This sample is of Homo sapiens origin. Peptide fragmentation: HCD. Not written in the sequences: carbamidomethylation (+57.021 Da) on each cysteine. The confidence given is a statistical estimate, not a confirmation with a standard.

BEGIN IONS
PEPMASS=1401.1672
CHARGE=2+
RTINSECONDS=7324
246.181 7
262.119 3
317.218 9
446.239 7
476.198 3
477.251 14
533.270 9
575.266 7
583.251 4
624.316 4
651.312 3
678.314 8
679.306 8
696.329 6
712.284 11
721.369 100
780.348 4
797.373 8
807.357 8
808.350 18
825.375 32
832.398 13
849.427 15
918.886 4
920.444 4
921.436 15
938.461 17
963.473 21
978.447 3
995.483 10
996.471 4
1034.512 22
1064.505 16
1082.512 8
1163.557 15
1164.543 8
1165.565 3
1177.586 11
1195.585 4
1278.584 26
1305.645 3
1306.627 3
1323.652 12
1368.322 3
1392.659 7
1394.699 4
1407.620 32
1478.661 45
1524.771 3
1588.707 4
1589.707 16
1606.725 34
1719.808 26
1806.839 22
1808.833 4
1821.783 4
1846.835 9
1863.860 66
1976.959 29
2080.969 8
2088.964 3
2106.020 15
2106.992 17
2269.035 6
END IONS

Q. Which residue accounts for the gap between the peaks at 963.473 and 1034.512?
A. The spacing comes out at 71.039. That corresponds to alanine (A), residue mass 71.037.

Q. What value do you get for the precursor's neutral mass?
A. From (m/z − 1.00728) × 2 we get 2800.320 Da.

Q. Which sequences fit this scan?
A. IAFNSYELGSLQAEDEANQPFCAVK - very strong, 99%

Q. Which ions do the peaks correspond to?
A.
y2 246.181
y3 317.218
y4 477.251
y5 624.316
y6 721.369
y7 849.427
y8 963.473
y9 1034.512
y10 1163.557
y11 1278.584
y12 1407.620
y13 1478.661
y14 1606.725
y15 1719.808
y16 1806.839
y17 1863.860
y18 1976.959
y19 2106.020
y20 2269.035
b4 446.239
b5 533.270
b6 696.329
b7 825.375
b8 938.461
b9 995.483
b10 1082.512
b11 1195.585
b12 1323.652
b13 1394.699
b19 2080.969
y7-NH3 832.398
y14-H2O 1588.707
y14-NH3 1589.707
y17-NH3 1846.835
y19-NH3 2088.964
b6-H2O 678.314
b6-NH3 679.306
b7-H2O 807.357
b7-NH3 808.350
b8-H2O 920.444
b8-NH3 921.436
b9-NH3 978.447
b10-H2O 1064.505
b11-H2O 1177.586
b12-H2O 1305.645
b12-NH3 1306.627
b17-NH3 1821.783
precursor-NH3^2 1392.659
internal FN 262.119
internal PFCA 476.198
internal PFCAV 575.266

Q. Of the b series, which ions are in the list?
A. b4, b5, b6, b7, b8, b9, b10, b11, b12, b13 and b19.